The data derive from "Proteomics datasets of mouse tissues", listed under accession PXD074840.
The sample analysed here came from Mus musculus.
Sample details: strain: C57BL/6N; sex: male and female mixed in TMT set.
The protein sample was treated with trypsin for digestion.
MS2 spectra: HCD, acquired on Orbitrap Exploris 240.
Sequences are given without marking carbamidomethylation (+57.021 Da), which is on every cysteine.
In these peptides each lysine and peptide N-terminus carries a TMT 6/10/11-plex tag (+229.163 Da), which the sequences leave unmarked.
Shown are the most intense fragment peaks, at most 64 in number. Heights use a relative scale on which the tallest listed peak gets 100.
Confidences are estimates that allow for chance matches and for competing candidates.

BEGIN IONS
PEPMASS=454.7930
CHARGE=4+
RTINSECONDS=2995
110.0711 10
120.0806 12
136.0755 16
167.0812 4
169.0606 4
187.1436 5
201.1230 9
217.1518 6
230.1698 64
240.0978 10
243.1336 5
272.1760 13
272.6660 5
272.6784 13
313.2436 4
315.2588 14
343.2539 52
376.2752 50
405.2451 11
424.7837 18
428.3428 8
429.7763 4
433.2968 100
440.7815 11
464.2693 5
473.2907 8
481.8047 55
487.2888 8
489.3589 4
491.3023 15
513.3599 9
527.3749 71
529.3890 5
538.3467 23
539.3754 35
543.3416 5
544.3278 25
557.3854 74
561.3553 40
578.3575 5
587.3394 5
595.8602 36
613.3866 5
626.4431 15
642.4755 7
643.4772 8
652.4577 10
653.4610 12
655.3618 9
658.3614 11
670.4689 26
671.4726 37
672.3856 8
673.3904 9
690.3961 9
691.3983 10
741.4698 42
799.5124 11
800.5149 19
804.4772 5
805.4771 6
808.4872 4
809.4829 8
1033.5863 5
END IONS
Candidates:
  IIAVDINKDK: 80%
  IIGIDINKDK: 20%
More than one peptide fits the precursor and some of the fragments.
Peak assignments for the leading candidate: 230.1698: intact tag, 315.2588: a(1), 343.2539: b(1), 376.2752: y(1), 424.7837: y(3)++, 428.3428: a(2), 473.2907: y(2)-H2O, 481.8047: y(4)++, 491.3023: y(2), 527.3749: b(3), 538.3467: y(5)++, 595.8602: y(6)++, 626.4431: b(4), 741.4698: b(5)